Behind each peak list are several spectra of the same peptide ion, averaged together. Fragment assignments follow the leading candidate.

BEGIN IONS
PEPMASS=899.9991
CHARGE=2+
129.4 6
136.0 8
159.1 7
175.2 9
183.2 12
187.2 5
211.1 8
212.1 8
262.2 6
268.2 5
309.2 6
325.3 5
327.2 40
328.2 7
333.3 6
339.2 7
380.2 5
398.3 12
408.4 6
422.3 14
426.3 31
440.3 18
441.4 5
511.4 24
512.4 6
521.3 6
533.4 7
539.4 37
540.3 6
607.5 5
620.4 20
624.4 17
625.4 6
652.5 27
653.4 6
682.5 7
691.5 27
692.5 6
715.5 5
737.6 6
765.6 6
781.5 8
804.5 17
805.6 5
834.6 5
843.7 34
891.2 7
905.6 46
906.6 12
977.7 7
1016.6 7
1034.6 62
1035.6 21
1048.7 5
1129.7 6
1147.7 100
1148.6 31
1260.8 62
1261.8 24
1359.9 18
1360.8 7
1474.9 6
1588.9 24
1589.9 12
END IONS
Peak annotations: 175.2 [y1], 262.2 [y2], 333.3 [y3], 533.4 [y5], 620.4 [y6], 691.5 [y7], 804.5 [y8], 905.6 [y9], 1034.6 [y10], 1147.7 [y11], 1260.8 [y12], 1359.9 [y13], 1474.9 [y14], 1588.9 [y16], 843.7 [y17 2+], 211.1 [b2], 268.2 [b3], 325.3 [b4], 440.3 [b5], 539.4 [b6], 652.5 [b7], 765.6 [b8], 1016.6 [y10-H2O], 1129.7 [y11-H2O], 834.6 [y17-H2O 2+], 422.3 [b5-H2O], 521.3 [b6-H2O], 977.7 [b10-H2O], 183.2 [a2], 511.4 [a6], 624.4 [a7], 737.6 [a8], 891.2 [precursor-H2O 2+], 441.4 [b5 iso1], 540.3 [b6 iso1], 653.4 [b7 iso1], 692.5 [y7 iso1], 805.6 [y8 iso1], 906.6 [y9 iso1], 1035.6 [y10 iso1], 1148.6 [y11 iso1], 1261.8 [y12 iso1], 1360.8 [y13 iso1], 1589.9 [y16 iso1]
Potential peptides:
1. LPGGDVILETLASSIASR, probability 0.99
Calculated mass: 1797.9836 Da
Intensity explained: 81%
Order not fixed by the main ion series: S14-I15

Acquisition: In terms of species, the sample is from Zea mays. Fragmentation was carried out by HCD. The fragment scans are low resolution (about ±0.5 m/z).